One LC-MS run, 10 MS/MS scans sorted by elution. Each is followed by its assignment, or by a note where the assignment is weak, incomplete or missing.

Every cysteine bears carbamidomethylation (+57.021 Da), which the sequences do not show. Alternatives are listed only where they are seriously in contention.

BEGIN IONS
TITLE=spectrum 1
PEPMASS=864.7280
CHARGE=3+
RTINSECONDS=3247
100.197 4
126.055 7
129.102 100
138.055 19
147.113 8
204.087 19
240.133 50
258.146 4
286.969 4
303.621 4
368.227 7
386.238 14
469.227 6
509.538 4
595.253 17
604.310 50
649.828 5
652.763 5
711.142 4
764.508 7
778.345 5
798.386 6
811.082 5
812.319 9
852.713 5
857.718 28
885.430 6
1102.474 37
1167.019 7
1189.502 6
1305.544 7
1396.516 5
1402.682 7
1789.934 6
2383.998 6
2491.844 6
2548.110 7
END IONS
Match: EKKPEELLSCADCGSSGHPSCLK picked at isotope +3 (prob. 0.90)
Fragment assignments:
147.113	y1
604.310	y5
798.386	y7
885.430	y8
1189.502	y11
595.253	y11^2
652.763	y12^2
1102.474	y20^2
258.146	b2
386.238	b3
129.102	y1-H2O
240.133	b2-H2O
368.227	b3-H2O
857.718	prec-H2O^3
469.227	int(PEEL)

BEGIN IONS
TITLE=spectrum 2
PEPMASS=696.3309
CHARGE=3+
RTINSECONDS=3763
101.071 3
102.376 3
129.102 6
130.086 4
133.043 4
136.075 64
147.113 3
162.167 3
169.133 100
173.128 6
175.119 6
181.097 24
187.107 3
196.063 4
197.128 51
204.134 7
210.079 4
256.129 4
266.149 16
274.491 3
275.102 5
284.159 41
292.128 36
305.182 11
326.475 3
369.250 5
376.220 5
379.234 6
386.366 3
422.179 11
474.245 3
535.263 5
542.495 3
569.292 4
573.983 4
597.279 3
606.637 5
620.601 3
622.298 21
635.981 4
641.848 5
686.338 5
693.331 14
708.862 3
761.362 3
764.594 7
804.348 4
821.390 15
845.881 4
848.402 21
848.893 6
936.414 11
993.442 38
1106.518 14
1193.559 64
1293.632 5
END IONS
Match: YQVSSLCGTDNEDKIATGK picked at isotope +1 (prob. 0.90)
Fragment assignments:
147.113	y1
204.134	y2
305.182	y3
376.220	y4
761.362	y14^2
848.402	y16^2
292.128	b2
129.102	y1-H2O
130.086	y1-NH3
187.107	y2-NH3
275.102	b2-NH3
101.071	Q immonium
133.043	C(cam) immonium
136.075	Y immonium

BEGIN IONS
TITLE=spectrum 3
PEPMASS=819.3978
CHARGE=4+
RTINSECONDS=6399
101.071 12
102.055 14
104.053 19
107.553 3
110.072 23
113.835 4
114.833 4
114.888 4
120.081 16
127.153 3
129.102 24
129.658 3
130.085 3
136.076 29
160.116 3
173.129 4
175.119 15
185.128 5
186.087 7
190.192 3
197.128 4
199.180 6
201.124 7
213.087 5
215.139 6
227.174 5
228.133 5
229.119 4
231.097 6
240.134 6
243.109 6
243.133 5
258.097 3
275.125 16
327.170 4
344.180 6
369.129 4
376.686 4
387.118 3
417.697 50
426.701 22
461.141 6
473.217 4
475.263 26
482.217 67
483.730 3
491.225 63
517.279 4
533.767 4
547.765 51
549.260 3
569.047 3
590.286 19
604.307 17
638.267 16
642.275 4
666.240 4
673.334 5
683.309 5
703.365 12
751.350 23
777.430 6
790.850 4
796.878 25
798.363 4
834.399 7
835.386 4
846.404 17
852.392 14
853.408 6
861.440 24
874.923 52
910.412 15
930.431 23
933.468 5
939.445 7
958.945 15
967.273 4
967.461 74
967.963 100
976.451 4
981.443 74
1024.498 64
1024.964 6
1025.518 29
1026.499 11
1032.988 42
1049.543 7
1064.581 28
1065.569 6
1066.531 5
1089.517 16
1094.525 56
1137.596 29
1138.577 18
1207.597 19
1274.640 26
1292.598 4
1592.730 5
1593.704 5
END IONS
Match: HHAEYLTELLMGQGVSCAHIYSALDQTAR picked at isotope +3 (prob. 0.99)
Fragment assignments:
175.119	y1
475.263	y4
590.286	y5
703.365	y6
861.440	y8
1024.498	y9
1137.596	y10
1274.640	y11
673.334	y12^2
1592.730	y14
796.878	y14^2
846.404	y15^2
874.923	y16^2
967.461	y18^2
1032.988	y19^2
1089.517	y20^2
275.125	b2
638.267	b5
751.350	b6
852.392	b7
426.701	b7^2
981.443	b8
491.225	b8^2
1094.525	b9
547.765	b9^2
1207.597	b10
604.307	b10^2
930.431	y17-NH3^2
958.945	y18-NH3^2
834.399	b7-H2O
417.697	b7-H2O^2
482.217	b8-H2O^2
1066.531	a9
185.128	int(AL)
186.087	int(GQ)
197.128	int(LT-H2O)
199.180	int(LL-CO)
201.124	int(LD-CO)
213.087	int(TE-H2O)
215.139	int(LT)
227.174	int(LL)
229.119	int(LD)
231.097	int(TE)
243.109	int(GQG)
243.133	int(EL)
344.180	int(LTE)
101.071	Q immonium
102.055	E immonium
104.053	M immonium
110.072	H immonium
136.076	Y immonium
967.963	y18^2+i

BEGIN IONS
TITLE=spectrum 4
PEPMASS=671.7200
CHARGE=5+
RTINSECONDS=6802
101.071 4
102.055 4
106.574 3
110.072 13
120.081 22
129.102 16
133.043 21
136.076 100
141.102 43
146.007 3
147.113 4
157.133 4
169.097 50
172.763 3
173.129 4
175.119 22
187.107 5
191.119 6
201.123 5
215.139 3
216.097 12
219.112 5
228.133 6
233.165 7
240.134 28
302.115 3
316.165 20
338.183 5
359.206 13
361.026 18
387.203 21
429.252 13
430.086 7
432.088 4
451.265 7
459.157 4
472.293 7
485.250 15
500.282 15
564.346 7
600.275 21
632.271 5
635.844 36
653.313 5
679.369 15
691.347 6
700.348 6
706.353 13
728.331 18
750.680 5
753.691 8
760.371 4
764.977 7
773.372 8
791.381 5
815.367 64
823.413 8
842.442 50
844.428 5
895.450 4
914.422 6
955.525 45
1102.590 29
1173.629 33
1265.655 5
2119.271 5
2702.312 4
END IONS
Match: QLHVMDETHVINQVKEDVCYVSQDFYR picked at isotope +2 (prob. 0.90)
Fragment assignments:
175.119	y1
338.183	y2
485.250	y3
600.275	y4
728.331	y5
815.367	y6
914.422	y7
773.372	b13^2
700.348	b12-H2O^2
101.071	a1
451.265	int(THVI)
102.055	E immonium
110.072	H immonium
120.081	F immonium
133.043	C(cam) immonium
136.076	Y immonium

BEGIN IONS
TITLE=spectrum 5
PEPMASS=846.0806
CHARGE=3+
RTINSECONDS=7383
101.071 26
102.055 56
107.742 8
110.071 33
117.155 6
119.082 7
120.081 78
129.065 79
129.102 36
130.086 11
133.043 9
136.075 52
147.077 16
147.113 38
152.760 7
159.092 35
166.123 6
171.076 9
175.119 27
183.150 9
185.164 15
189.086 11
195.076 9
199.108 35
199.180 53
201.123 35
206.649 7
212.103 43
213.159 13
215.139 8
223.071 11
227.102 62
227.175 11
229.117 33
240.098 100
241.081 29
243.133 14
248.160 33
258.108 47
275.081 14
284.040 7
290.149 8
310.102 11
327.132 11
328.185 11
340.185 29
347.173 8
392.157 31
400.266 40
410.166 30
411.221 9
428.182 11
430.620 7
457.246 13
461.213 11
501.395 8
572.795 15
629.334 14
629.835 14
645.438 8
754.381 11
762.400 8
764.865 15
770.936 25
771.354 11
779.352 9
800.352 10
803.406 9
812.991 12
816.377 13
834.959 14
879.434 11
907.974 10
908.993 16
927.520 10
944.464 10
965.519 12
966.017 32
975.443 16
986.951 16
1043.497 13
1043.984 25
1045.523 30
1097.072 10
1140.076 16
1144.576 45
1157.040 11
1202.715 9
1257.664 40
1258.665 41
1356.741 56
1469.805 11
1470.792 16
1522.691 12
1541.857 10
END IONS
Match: EQSTCNFQAIVISLKEEFYTK picked at isotope +1 (prob. 0.65); alternatively EQSTCNFQ[+0.9840]AIVISLKEEFYTK (prob. 0.10); alternatively EQSTCN[+0.9840]FQAIVISLKEEFYTK (prob. 0.10); alternatively something else (prob. 0.15)
Fragment assignments (best match):
147.113	y1
248.160	y2
411.221	y3
816.377	y6
944.464	y7
1144.576	y9
572.795	y9^2
1257.664	y10
629.334	y10^2
1356.741	y11
1469.805	y12
770.936	y13^2
834.959	y14^2
965.519	y16^2
1045.523	y17^2
258.108	b2
129.102	y1-H2O
130.086	y1-NH3
240.098	b2-H2O
241.081	b2-NH3
327.132	b3-H2O
428.182	b4-H2O
102.055	a1
461.213	int(NFQA)
101.071	Q immonium
120.081	F immonium
133.043	C(cam) immonium
136.075	Y immonium
629.835	y10^2+i
966.017	y16^2+i
1258.665	y10+i

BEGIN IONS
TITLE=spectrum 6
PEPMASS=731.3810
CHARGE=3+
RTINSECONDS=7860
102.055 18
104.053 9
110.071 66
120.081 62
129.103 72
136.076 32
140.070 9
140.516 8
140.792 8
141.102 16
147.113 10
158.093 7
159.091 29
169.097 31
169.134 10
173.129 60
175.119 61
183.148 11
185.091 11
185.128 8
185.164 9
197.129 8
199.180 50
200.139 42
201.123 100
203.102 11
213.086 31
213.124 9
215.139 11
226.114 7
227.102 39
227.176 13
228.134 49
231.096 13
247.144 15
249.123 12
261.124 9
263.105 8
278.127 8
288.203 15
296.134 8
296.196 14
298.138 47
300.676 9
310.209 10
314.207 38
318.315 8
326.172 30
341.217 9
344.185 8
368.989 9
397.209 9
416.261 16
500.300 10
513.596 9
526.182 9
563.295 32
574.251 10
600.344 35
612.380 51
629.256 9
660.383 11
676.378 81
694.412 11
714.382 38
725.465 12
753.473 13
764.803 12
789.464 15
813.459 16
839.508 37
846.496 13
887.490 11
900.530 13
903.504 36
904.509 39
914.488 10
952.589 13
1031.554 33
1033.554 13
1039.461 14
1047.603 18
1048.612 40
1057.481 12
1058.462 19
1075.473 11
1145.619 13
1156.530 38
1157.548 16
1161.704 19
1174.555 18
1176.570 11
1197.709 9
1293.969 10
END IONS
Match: ETLATGHFMSVINILM[+15.9949]QLR picked at isotope +2 (prob. 0.85); alternatively something else (prob. 0.15)
Fragment assignments:
175.119	y1
288.203	y2
416.261	y3
563.295	y4
676.378	y5
789.464	y6
903.504	y7
231.096	b2
344.185	b3
1075.473	b10
1174.555	b11
158.093	y1-NH3
612.380	y5-CH4SO
725.465	y6-CH4SO
839.508	y7-CH4SO
952.589	y8-CH4SO
213.086	b2-H2O
326.172	b3-H2O
397.209	b4-H2O
1057.481	b10-H2O
102.055	a1
203.102	a2
296.134	int(TGH)
341.217	int(INI)
104.053	M immonium
110.071	H immonium
120.081	F immonium
904.509	y7+i

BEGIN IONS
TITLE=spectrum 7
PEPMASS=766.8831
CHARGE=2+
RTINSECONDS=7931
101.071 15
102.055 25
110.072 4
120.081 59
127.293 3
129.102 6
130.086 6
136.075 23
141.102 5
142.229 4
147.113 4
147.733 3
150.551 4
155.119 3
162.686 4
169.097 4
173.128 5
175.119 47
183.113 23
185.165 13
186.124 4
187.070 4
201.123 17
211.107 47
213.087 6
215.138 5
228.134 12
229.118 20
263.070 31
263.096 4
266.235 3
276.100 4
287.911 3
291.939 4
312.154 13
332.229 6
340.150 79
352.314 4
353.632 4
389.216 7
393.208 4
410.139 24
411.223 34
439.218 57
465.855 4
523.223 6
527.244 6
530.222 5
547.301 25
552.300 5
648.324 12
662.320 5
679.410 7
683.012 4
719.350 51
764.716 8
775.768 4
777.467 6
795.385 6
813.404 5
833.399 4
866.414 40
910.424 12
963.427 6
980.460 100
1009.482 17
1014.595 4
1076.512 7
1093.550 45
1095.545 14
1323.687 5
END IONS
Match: none found

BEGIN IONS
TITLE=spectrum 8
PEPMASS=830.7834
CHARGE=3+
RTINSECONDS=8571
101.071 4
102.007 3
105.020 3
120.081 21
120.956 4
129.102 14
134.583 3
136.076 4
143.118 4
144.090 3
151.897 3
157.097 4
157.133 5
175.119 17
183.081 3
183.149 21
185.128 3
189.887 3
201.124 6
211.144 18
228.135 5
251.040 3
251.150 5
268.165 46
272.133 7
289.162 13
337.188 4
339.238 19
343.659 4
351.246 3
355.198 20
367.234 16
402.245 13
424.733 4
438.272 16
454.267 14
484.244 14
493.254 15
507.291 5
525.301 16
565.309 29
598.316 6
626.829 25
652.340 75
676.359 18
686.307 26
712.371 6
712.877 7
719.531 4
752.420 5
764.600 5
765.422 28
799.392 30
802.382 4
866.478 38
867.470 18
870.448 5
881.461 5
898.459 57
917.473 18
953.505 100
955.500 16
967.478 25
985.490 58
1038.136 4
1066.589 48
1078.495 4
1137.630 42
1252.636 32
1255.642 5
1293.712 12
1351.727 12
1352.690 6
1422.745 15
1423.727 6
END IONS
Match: HLCFQLVSPLGVAISTLSYINR picked at isotope +2 (prob. 0.99)
Fragment assignments:
175.119	y1
289.162	y2
402.245	y3
565.309	y4
652.340	y5
765.422	y6
866.478	y7
953.505	y8
1066.589	y9
1137.630	y10
1293.712	y12
752.420	y14^2
251.150	b2
686.307	b5
343.659	b5^2
799.392	b6
898.459	b7
985.490	b8
493.254	b8^2
598.316	b10^2
1252.636	b11
626.829	b11^2
1351.727	b12
676.359	b12^2
1422.745	b13
272.133	y2-NH3
424.733	y7-H2O^2
967.478	b8-H2O
484.244	b8-H2O^2
129.102	int(GV-CO)
157.097	int(GV)
157.133	int(AI-CO)
183.149	int(PL-CO)
185.128	int(AI)
201.124	int(IS)
211.144	int(PL)
228.135	int(IN)
268.165	int(PLG)
355.198	int(SPLG)
367.234	int(PLGV)
438.272	int(PLGVA)
101.071	Q immonium
120.081	F immonium
136.076	Y immonium

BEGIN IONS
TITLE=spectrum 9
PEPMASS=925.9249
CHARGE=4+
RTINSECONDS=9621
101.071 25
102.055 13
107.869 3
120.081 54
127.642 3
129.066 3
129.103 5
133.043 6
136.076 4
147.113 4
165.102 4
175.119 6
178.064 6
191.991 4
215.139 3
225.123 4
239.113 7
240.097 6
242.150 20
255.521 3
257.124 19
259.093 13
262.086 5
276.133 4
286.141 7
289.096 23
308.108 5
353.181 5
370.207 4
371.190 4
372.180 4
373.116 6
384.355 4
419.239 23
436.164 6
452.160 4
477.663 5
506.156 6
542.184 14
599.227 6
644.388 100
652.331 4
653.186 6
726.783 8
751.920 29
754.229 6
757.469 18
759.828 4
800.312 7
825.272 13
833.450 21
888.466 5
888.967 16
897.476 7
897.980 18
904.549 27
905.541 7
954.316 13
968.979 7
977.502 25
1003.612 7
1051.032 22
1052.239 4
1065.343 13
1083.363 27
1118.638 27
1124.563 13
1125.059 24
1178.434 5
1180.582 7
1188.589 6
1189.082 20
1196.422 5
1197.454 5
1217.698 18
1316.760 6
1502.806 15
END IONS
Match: CTEDM[+15.9949]TAEELQQFFCQYGEVVDVFIPKPFR picked at isotope +1 (prob. 0.99)
Fragment assignments:
175.119	y1
419.239	y3
644.388	y5
757.469	y6
904.549	y7
1003.612	y8
1118.638	y9
1217.698	y10
1316.760	y11
751.920	y13^2
833.450	y14^2
897.476	y15^2
977.502	y16^2
1051.032	y17^2
1124.563	y18^2
1188.589	y19^2
262.086	b2
506.156	b4
653.186	b5
754.229	b6
825.272	b7
954.316	b8
1083.363	b9
1196.422	b10
888.466	y15-H2O^2
888.967	y15-NH3^2
968.979	y16-NH3^2
373.116	b3-H2O
1065.343	b9-H2O
1178.434	b10-H2O
133.043	a1
242.150	int(LQ)
257.124	int(QQ)
259.093	int(EE)
276.133	int(QF)
286.141	int(GEV)
289.096	int(CQ)
308.108	int(FC)
353.181	int(ELQ-H2O)
370.207	int(LQQ)
371.190	int(ELQ)
436.164	int(FCQ)
452.160	int(CQY)
599.227	int(FCQY)
101.071	Q immonium
102.055	E immonium
120.081	F immonium
136.076	Y immonium
897.980	y15^2+i
1125.059	y18^2+i
1189.082	y19^2+i

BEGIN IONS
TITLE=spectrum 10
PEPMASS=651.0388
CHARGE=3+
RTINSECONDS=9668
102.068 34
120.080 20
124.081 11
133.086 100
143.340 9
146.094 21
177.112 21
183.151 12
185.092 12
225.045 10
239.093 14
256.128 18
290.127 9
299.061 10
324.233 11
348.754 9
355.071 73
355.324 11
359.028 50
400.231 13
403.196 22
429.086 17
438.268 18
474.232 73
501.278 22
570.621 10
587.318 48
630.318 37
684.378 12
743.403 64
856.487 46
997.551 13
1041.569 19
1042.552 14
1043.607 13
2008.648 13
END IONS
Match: [+26.0157]-TGAFALPILNALLETPQR (prob. 0.90)
Fragment assignments:
400.231	y3
501.278	y4
630.318	y5
743.403	y6
856.487	y7
1041.569	y9
185.092	b2
256.128	b3
403.196	b4
474.232	b5
587.318	b6
684.378	b7
438.268	int(PILN)
120.080	F immonium

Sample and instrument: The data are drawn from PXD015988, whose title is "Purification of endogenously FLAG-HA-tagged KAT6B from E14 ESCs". Sampled organism(s): Mus musculus. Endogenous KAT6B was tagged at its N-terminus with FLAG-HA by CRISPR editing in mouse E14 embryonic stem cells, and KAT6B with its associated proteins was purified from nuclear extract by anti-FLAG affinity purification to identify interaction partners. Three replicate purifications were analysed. Conditions of this sample: strain: E14 embryonic stem cells; material: nuclear extract; genotype: endogenous N-terminal FLAG-HA-tagged Kat6b; treatment: FLAG affinity purification, bait KAT6B; extract: anti-FLAG pull-down eluate, in-gel trypsin digest. Digestion enzyme: trypsin. Fragmentation by HCD; spectra measured on Orbitrap Fusion Lumos.